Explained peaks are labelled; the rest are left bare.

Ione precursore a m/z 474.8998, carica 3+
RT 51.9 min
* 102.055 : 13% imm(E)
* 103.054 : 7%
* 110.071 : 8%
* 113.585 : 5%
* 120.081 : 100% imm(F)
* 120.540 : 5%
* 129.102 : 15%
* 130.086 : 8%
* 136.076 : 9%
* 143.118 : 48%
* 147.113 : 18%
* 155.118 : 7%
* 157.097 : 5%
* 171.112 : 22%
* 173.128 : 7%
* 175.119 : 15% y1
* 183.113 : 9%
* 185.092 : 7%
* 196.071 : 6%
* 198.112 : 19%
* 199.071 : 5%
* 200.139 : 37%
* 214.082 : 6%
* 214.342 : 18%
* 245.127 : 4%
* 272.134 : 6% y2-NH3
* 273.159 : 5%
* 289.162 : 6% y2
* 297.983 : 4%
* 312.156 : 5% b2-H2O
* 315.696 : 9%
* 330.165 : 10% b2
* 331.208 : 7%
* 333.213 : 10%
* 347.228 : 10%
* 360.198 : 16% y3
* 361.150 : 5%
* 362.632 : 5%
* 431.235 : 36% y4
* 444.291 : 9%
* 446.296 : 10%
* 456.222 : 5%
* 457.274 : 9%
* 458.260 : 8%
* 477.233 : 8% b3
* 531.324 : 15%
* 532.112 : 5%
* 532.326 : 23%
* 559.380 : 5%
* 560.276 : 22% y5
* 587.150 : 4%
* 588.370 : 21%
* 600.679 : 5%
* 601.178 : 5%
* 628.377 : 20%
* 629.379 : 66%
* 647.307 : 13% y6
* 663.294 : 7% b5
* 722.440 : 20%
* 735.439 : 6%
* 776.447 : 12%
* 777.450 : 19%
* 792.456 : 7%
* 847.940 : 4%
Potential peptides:
- SK(glut)FADLSEAANR - 0.90
Chemical formula: C60H95N17O23; Precursor mass error: -0.8 ppm; Matched intensity: 30%; Backbone bonds with an ion: 9 of 11; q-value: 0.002; Protein's organism: Mus musculus; Precursor neutral mass: 1421.678 Da

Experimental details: Species of origin: Mus musculus. Proteolysis: trypsin. Fragmentation by HCD; spectra measured on Q Exactive HF.